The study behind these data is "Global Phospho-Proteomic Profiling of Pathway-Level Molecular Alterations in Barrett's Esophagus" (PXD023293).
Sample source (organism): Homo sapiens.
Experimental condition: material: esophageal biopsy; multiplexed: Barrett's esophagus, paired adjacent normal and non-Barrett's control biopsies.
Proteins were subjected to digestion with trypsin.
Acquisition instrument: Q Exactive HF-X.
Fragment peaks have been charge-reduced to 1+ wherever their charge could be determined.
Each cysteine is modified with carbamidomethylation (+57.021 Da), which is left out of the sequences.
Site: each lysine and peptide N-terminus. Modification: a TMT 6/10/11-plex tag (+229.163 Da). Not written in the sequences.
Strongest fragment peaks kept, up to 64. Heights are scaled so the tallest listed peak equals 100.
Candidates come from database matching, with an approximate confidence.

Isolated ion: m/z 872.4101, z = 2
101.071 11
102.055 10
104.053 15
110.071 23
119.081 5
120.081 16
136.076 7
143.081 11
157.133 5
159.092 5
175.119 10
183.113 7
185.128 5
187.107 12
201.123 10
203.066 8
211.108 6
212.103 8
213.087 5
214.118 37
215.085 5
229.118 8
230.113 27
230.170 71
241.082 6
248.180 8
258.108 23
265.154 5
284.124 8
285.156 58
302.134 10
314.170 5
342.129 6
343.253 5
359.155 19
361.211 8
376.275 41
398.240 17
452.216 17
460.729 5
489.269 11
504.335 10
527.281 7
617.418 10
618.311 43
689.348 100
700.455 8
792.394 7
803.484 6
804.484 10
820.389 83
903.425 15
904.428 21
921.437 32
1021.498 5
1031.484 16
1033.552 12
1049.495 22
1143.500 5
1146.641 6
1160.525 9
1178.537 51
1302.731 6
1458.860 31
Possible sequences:
  MQEAMTQEVSDVF (99%)
Mods: only the fixed ones; Chemical formula: C71[13C]4H119N16[15N]O26S2; Calculated mass: 1742.8058 Da; Precursor error: -0.1 ppm; Bonds covered: 9 of 12; Neutral mass: 1742.806 Da
Ion assignments: 689.348 b(4) | 820.389 b(5) | 230.170 intact tag | 1178.537 b(8) | 618.311 b(3) | 921.437 b(6) | 230.113 TQ internal | 258.108 QE internal | 1049.495 b(7) | 359.155 TQE internal | 120.081 immonium F | 1031.484 b(7)-H2O | 104.053 immonium M | 903.425 b(6)-H2O | 187.107 VS internal | 489.269 b(2) | 101.071 immonium Q | 201.123 EV-CO internal | 302.134 VSD internal | 102.055 immonium E | 1160.525 b(8)-H2O | 361.211 b(1) | 203.066 SD internal | 229.118 EV internal | 284.124 VSD-H2O internal | 212.103 TQ-H2O internal | 792.394 a(5) | 211.108 EV-H2O internal | 265.154 y(2) | 1021.498 a(7)